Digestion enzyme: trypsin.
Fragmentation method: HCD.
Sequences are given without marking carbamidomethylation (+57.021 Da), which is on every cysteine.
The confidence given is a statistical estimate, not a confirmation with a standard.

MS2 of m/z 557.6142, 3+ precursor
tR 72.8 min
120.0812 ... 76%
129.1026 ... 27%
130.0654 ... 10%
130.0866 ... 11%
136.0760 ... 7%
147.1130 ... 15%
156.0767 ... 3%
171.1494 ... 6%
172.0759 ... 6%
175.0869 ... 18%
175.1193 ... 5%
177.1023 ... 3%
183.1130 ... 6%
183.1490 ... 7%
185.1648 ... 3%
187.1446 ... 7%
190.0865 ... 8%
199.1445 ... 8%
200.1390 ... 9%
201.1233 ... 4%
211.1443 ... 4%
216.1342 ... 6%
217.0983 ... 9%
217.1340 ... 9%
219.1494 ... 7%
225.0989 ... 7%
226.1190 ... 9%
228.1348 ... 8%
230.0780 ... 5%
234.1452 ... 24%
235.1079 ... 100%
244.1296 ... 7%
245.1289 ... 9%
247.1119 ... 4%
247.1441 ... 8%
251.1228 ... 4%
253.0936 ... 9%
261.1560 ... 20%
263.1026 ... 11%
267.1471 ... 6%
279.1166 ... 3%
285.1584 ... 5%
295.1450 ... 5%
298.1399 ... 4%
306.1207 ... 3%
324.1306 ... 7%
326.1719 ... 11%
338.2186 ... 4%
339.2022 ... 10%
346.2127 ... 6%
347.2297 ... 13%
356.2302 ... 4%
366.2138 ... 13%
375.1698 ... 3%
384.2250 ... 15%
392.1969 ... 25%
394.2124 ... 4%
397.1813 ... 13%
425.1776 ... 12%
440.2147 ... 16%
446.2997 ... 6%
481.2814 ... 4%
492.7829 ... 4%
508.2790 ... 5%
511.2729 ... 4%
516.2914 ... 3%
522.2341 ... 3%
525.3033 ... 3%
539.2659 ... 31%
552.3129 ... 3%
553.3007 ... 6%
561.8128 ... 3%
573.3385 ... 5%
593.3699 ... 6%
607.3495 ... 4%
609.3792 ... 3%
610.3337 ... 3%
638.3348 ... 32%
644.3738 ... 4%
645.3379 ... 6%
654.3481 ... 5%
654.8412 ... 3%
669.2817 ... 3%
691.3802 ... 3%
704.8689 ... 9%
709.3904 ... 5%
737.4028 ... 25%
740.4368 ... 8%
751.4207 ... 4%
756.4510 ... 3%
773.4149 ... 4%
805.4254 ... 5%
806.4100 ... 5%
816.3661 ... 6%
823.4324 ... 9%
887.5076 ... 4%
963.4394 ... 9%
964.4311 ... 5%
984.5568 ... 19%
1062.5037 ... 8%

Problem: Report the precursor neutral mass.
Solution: Neutral mass: 1669.821 Da; formula: (m/z − 1.00728) × 3.

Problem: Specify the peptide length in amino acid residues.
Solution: Number of residues: 14.

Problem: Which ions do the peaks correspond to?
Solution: 147.1130 y1 +K | 234.1452 y2 +S | 347.2297 y3 +L | 446.2997 y4 +V | 593.3699 y5 +F | 740.4368 y6 +F | 887.5076 y7 +F | 984.5568 y8 +P | 492.7829 y8^2 | 654.3481 y11^2 +ADH | 704.8689 y12^2 +T | 263.1026 b2 +DF | 129.1026 y1-H2O | 130.0866 y1-NH3 | 216.1342 y2-H2O | 552.3129 y9-H2O^2 | 645.3379 y11-H2O^2 | 235.1079 a2 | 324.1306 int. ADH | 394.2124 int. FFV | 425.1776 int. TADH | 751.4207 int. PFFFVL | 120.0812 Imm-F

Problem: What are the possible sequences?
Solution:
1) DFTADHPFFFVLSK (99%)
Probable second peptide in the scan: QVGVPLDNIVVFMNK (3+), giving 228.1348 b2 | 261.1560 y2 | 285.1584 b3 | 384.2250 b4 | 392.1969 y3 | 481.2814 b5 | 539.2659 y4 | 638.3348 y5 | 709.3904 b7 | 737.4028 y6 | 823.4324 b8